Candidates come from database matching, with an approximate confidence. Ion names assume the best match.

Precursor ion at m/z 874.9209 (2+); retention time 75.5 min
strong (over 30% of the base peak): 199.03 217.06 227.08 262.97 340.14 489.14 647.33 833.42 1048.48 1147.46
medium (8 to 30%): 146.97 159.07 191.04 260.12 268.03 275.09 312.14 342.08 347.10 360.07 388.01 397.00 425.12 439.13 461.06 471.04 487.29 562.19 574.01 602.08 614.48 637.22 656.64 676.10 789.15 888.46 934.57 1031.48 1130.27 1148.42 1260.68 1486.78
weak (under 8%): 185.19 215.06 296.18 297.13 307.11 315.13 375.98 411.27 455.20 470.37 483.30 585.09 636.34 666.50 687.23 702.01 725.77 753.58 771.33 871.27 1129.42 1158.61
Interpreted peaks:
mz,ion
146.97,y1
159.07,immonium W
260.12,y2
262.97,b2
342.08,b3-H2O
360.07,b3
461.06,a4
470.37,y4-NH3
471.04,b4-H2O
487.29,y4
489.14,b4
602.08,b5
647.33,y5
833.42,y6
934.57,y7
1031.48,y8-NH3
1048.48,y8
1129.42,y9-H2O
1147.46,y9
1148.42,y9 M+1
1260.68,y10
1486.78,y12
Matches:
1) M[Oxidation]DPEIVNTWC[Carbamidomethyl]NILK (0.99)
Mods: oxidation on M1 and carbamidomethylation on C10; Mass error: -0.0 ppm; Matched intensity: 47%; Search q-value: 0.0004; Observed mass: 1747.827 Da

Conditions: Origin (species): Arabidopsis thaliana. Sample conditions: material: inflorescence. The sample was digested using trypsin. Tandem mass spectra were obtained on Orbitrap Fusion by means of HCD fragmentation. Fragments were measured at unit resolution, so match them within 0.5 m/z.